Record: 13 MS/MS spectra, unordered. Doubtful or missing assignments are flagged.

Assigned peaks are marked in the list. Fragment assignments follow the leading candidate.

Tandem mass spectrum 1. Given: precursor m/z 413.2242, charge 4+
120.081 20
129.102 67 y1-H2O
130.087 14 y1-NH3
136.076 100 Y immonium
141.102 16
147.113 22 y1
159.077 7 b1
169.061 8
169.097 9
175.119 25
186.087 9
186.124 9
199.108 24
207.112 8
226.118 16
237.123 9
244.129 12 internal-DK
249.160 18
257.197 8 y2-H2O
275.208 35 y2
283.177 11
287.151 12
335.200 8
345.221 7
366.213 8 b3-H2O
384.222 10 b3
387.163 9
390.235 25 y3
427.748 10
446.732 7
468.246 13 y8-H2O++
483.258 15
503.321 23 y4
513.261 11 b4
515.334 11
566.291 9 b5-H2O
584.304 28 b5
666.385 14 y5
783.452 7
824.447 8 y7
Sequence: [Carbamidomethyl]-TPKEAIEGTYIDKK, probability 55%; alternatively TPK[Carbamidomethyl]EAIEGTYIDKK, probability 15%; alternatively TPKE[Carbamidomethyl]AIEGTYIDKK, probability 5%
The doubt is over which residue is modified.

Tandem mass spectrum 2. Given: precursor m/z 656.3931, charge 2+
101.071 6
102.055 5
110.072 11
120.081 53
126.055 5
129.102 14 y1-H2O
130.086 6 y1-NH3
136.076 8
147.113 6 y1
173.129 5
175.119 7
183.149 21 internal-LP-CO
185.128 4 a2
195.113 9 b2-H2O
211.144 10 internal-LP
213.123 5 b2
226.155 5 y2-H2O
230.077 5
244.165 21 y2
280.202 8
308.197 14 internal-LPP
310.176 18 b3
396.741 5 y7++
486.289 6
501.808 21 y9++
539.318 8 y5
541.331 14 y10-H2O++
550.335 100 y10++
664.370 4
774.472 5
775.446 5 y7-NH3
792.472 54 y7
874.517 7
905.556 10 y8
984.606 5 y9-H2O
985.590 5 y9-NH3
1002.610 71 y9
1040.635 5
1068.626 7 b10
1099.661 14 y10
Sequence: [Formyl]-ALPPLPRPPTPK, probability 90%
Modified residues: formylation on the N-terminus; Precursor mass error: +0.4 ppm; Matched intensity: 76%; Bonds covered: 7 of 11

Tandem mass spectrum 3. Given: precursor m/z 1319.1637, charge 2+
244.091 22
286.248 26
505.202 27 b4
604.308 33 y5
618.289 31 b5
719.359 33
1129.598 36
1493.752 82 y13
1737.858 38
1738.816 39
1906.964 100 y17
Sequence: NDFQLIGIQDGYLSLLQDSGE[Carbamidomethyl]VR, probability 35%

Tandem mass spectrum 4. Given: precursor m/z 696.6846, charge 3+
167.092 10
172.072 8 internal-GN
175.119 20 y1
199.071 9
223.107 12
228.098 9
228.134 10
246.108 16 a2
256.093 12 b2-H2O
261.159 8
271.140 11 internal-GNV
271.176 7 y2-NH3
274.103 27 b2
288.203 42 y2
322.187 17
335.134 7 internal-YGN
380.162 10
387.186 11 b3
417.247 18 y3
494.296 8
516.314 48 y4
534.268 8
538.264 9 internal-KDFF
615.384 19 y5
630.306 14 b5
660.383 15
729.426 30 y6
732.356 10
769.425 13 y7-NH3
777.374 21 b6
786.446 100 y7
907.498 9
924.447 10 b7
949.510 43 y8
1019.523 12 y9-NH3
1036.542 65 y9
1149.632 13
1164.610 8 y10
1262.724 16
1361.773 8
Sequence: [Carbamidomethyl]-SELKDFFQSYGNVVELR, probability 70%

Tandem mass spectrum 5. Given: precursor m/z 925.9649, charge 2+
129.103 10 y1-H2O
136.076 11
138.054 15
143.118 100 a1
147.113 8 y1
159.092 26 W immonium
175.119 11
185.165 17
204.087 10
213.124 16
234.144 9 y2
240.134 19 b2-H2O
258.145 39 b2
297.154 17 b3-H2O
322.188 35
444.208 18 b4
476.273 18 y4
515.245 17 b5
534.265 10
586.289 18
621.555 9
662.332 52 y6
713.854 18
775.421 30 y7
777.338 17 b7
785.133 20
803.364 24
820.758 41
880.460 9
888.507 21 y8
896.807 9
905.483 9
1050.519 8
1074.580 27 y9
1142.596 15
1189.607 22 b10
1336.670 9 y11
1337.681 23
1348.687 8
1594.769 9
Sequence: [Carbamidomethyl]-LSGEAFDWLLGEIESK, probability 75%

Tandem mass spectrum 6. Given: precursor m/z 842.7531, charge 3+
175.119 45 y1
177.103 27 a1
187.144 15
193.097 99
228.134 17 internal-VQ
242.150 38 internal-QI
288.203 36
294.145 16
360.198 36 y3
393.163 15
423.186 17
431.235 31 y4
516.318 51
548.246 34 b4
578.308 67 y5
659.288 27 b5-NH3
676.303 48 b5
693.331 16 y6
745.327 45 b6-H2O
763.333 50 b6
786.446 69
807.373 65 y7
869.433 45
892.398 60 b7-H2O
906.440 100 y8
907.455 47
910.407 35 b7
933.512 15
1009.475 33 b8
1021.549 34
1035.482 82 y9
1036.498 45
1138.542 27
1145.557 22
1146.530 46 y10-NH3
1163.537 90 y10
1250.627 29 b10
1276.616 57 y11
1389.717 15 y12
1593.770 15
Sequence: [Carbamidomethyl]-FSQQQSFVQILQEVNDFAGQR, probability 40%

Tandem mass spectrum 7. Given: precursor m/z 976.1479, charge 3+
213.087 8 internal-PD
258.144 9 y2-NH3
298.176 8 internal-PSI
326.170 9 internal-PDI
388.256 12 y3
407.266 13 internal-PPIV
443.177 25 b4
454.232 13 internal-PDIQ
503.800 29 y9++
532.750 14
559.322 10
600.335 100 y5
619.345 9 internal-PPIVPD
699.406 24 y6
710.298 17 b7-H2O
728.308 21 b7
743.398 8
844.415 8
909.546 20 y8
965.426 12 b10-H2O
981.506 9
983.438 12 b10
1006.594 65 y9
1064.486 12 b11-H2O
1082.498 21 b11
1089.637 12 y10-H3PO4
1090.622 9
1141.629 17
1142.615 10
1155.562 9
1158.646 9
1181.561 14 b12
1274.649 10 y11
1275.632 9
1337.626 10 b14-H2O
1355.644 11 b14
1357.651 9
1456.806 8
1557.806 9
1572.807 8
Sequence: SPEEPSTPGTVVSSPSIST[Phospho]PPIVPDIQK, probability 70%; alternatively SPEEPSTPGTVVSSPSIS[Phospho]TPPIVPDIQK, probability 15%
The doubt is over which residue is modified.

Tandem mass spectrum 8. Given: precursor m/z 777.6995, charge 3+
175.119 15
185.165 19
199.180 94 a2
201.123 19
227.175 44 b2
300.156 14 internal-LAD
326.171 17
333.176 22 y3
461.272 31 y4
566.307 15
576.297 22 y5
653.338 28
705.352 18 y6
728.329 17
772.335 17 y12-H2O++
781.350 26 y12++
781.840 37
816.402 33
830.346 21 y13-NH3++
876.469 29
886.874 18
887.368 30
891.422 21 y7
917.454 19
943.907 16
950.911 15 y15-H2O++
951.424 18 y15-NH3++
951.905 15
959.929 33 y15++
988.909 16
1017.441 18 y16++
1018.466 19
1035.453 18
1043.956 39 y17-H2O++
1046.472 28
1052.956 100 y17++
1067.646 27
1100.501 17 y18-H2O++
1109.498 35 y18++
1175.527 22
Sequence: ILADLEDYLNELWEDKEGK with a potassium ion in place of a proton (+37.956 Da); the site is not settled, probability 90%

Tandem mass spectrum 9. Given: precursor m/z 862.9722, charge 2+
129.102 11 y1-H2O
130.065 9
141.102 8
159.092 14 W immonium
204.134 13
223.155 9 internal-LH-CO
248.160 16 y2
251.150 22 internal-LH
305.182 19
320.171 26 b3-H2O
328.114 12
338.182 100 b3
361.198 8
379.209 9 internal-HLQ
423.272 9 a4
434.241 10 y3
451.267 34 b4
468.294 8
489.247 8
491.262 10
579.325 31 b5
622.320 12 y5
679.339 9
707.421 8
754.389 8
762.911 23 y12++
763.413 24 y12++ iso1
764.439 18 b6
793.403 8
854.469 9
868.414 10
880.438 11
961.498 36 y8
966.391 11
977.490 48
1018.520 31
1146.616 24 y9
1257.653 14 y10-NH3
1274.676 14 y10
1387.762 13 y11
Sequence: SLHLQK[Carbamidomethyl]PLESTWTK, probability 55%; alternatively SLHLQKPLESTWTK[Carbamidomethyl], probability 10%
The doubt is over which residue is modified.

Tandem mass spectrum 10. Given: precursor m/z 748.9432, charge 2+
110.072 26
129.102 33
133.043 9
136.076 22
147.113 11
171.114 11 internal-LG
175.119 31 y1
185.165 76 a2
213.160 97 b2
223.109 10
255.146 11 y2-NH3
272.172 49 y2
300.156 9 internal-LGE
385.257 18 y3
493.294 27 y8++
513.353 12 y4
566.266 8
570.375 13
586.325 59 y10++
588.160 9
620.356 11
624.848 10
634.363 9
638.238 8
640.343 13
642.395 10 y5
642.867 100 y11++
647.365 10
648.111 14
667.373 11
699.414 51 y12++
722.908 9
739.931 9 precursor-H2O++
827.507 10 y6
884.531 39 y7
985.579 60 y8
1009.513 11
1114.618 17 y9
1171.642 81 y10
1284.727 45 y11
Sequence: VLLGETGK[Carbamidomethyl]EKLPR, probability 50%; alternatively VLLGETGKEK[Carbamidomethyl]LPR, probability 20%
The doubt is over which residue is modified.

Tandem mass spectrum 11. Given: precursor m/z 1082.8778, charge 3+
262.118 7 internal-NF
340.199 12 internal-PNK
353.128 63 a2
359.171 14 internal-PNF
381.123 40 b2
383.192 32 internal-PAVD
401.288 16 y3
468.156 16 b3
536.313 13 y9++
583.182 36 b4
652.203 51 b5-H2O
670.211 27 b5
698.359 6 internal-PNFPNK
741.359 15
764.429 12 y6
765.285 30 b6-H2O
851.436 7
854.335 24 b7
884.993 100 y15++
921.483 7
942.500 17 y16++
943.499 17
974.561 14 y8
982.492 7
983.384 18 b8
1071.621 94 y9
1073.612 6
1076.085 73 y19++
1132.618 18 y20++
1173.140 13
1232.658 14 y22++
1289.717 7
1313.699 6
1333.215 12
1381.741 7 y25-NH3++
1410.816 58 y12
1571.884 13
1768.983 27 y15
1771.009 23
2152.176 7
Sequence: [Carbamidomethyl]-C[Carbamidomethyl]YSDSLAEIPAVDPNFPNKPPLTFDIIR, probability 75%

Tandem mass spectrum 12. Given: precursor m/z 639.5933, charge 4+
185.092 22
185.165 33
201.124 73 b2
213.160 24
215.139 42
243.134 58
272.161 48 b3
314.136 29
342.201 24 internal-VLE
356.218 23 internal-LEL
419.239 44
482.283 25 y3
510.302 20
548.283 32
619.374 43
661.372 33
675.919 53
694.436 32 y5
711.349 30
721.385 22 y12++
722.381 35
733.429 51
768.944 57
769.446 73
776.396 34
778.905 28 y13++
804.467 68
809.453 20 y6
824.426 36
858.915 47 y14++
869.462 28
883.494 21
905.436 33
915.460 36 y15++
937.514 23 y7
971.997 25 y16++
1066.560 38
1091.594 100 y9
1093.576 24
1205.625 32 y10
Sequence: SIAVLELIC[Carbamidomethyl]DVHNPGQDLVIH[Carbamidomethyl]R, probability 70%

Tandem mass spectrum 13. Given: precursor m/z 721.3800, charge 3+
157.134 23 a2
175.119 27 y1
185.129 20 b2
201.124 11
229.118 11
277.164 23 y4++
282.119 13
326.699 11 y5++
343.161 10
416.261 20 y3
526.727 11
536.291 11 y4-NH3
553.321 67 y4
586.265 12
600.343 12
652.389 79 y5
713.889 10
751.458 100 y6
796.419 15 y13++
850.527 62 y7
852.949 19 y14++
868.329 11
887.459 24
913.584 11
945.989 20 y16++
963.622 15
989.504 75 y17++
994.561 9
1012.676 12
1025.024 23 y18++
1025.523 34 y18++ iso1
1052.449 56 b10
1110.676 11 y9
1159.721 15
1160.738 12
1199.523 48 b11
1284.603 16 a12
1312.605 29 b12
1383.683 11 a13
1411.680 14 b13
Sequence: LASGEITQDDFLVVVHQIR with a sodium ion in place of a proton (+21.982 Da); the site is not settled, probability 90%

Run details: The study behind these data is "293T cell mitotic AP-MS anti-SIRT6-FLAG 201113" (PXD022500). The sample comes from Homo sapiens. The study asks how SIRT6 and the anaphase-promoting complex (APC/C) regulate each other during mitosis. HEK293T cells stably expressing FLAG-tagged SIRT6 or an empty vector were arrested in mitosis with paclitaxel, and anti-FLAG immunoprecipitates were analysed by affinity purification mass spectrometry to find SIRT6 interaction partners. Sample details: strain: HEK293T; material: cells; treatment: paclitaxel (mitotic arrest); time: mitosis; medium: DMEM with 10% fetal bovine serum; extract: anti-FLAG immunoprecipitation, in-gel digest. Proteins were subjected to digestion with trypsin. Peptides were fragmented with HCD and the spectra were recorded on Q Exactive HF.